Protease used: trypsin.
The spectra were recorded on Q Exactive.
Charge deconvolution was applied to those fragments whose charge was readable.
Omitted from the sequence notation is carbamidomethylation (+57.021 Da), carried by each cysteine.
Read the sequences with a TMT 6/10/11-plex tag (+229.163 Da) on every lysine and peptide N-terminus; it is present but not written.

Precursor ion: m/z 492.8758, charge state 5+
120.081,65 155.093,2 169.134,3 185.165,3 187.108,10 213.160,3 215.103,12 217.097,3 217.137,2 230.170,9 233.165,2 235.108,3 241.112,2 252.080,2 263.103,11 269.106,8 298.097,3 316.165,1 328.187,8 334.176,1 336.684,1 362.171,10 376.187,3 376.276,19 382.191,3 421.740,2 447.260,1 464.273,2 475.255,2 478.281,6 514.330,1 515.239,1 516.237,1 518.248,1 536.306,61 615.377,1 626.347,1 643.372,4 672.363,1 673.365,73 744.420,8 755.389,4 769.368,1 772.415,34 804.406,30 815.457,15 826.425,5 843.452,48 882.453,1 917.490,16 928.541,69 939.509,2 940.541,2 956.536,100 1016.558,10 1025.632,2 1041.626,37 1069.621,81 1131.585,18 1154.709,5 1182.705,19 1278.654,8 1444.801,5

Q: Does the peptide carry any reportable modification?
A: Yes. The peptide carries the following: deamidation on Q3.

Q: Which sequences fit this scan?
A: QRQ(+0.98)EALMLFDVLIHCK
Confidence: 0.98
Other possibilities: none

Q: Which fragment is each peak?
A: 120.081 imm(F), 185.165 int. VL-CO, 187.108 int. DV-CO, 213.160 int. VL, 215.103 int. DV, 230.170 cleaved tag, 235.108 int. FD-CO, 263.103 int. FD, 298.097 int. HC, 328.187 int. DVL, 362.171 int. FDV, 376.187 int. LFD, 376.276 y1, 475.255 int. LFDV, 514.330 b2, 536.306 y2, 615.377 a3, 626.347 b3-NH3, 643.372 b3, 673.365 y3, 744.420 a4, 755.389 b4-NH3, 772.415 b4, 815.457 a5, 826.425 b5-NH3, 843.452 b5, 928.541 a6, 939.509 b6-NH3, 956.536 b6

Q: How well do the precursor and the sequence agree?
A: The mass error is -0.3 ppm, as the calculated m/z is 492.8760.